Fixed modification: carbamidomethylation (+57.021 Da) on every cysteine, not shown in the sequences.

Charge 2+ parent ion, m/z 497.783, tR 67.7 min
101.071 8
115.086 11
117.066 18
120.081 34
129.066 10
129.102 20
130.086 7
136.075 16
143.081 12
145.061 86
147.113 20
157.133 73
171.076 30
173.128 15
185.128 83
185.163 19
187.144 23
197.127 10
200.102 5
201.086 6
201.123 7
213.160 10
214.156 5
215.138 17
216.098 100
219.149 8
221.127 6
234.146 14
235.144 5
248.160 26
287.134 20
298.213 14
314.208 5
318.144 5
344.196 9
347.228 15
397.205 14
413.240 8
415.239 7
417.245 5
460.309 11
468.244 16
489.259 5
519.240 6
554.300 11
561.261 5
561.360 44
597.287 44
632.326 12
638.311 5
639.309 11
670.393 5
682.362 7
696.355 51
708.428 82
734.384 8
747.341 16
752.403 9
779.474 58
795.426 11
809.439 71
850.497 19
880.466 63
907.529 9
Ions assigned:
  101.071 int(GA-28)
  115.086 int(AA-28)
  117.066 a2
  120.081 Imm-F
  129.066 int(GA)
  129.102 y1-18
  130.086 y1-17
  143.081 int(AA)
  145.061 b2
  147.113 y1
  173.128 int(VT-28)
  185.163 int(LV-28)
  187.144 int(TL-28)
  197.127 int(TL-18)
  200.102 int(GAA)
  201.123 int(VT)
  213.160 int(LV)
  215.138 int(TL)
  216.098 b3
  248.160 y2
  287.134 b4
  314.208 int(TLV)
  347.228 y3
  417.245 y8-17^2
  460.309 y4
  561.360 y5
  708.428 y6
  779.474 y7
  850.497 y8
  907.529 y9
Best hit: SGAAFTLVTK 99%
Modified residues: none; Elemental formula: C45H75N11O14; Cleavages seen: 9 of 9; Order not shown by the fragments: none
Probable second peptide in the scan: IALVEAYSK [z=2] - b2 185.128, y2 234.146, b3 298.213, y3 397.205, y4 468.244, y5 597.287, y6 696.355, y7 809.439

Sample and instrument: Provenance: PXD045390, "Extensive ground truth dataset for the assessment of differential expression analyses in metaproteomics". Proteolytic enzyme: trypsin. Run on Orbitrap Exploris 480, fragmented with HCD.